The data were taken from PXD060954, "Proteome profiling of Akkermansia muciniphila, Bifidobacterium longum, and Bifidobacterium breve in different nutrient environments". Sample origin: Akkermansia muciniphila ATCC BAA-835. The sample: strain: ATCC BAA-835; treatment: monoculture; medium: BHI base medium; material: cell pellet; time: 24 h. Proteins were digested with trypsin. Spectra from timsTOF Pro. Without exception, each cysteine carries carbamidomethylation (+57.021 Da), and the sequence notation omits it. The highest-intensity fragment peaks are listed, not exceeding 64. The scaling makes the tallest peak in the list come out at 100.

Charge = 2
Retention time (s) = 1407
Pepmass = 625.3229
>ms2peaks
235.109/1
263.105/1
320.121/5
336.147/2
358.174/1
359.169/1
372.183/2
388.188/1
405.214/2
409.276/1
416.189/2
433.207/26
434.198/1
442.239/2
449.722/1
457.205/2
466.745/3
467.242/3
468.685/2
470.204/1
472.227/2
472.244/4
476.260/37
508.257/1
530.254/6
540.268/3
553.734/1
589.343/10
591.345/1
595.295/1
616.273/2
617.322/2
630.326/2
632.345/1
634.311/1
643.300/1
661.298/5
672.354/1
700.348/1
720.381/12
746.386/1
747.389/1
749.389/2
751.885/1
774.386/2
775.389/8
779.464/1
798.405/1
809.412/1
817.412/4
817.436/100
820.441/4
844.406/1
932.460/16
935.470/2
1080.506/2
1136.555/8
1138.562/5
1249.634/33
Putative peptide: IGFDPMLPGFR (confidence 0.99)
PTMs: none
Calculated monoisotopic mass: 1248.6325 Da
Precursor mass error: -1.0 ppm
Backbone bonds with an ion: 7 of 10
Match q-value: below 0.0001
Protein match: Acetylornithine and succinylornithine aminotransferase (Amuc_0872, B2UQH0)
Protein's organism: Akkermansia muciniphila
Observed mass: 1248.631 Da
Order not fixed by the main ion series: P8-R11
Annotated peaks: int(GFD) (320.121), a4 (405.214), b4 (433.207), y4 (476.260), b5 (530.254), y9(2+) (540.268), y5 (589.343), b6 (661.298), y6 (720.381), a7 (746.386), b7 (774.386), y7 (817.436), y8 (932.460), y10 (1136.555), prec (1249.634)